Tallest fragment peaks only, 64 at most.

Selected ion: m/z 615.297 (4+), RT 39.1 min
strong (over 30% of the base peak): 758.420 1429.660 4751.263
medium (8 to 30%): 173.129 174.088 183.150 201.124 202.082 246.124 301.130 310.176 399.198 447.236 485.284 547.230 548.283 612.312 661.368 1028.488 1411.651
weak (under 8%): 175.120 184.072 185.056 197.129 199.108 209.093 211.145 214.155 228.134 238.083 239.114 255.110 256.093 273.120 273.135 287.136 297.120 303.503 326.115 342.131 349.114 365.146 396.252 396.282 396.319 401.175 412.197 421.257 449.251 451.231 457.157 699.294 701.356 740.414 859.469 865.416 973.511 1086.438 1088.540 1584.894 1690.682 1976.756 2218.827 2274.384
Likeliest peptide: NSAQLSWNKPEDDGGTPITHYK (prob. 99%)
Modifications: none; Calculated mass: 2457.1561 Da; Neutral mass: 2457.159 Da; Order not shown by the fragments: N1-S2, L5-K9, P10-D12, Y21-K22
Assigned peaks:
* 310.176 = y2
* 447.236 = y3
* 548.283 = y4
* 661.368 = y5
* 758.420 = y6
* 859.469 = y7
* 973.511 = y9
* 1088.540 = y10
* 1429.660 = y13
* 202.082 = b2
* 273.120 = b3
* 401.175 = b4
* 740.414 = y6-H2O
* 1411.651 = y13-H2O
* 184.072 = b2-H2O
* 185.056 = b2-NH3
* 255.110 = b3-H2O
* 256.093 = b3-NH3
* 174.088 = a2
* 173.129 = int. LS-CO
* 183.150 = int. PI-CO
* 199.108 = int. TP
* 201.124 = int. LS
* 211.145 = int. PI
* 239.114 = int. TH
* 273.135 = int. WN-CO
* 287.136 = int. SAQ
* 301.130 = int. WN
* 342.131 = int. PED
* 449.251 = int. PITH
* 457.157 = int. PEDD
* 612.312 = int. PITHY

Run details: The sample is from Schistosoma mansoni. The sample: material: esophageal fragment; time: adult, 45 days after mouse infection. Enzymatic digestion was performed using trypsin.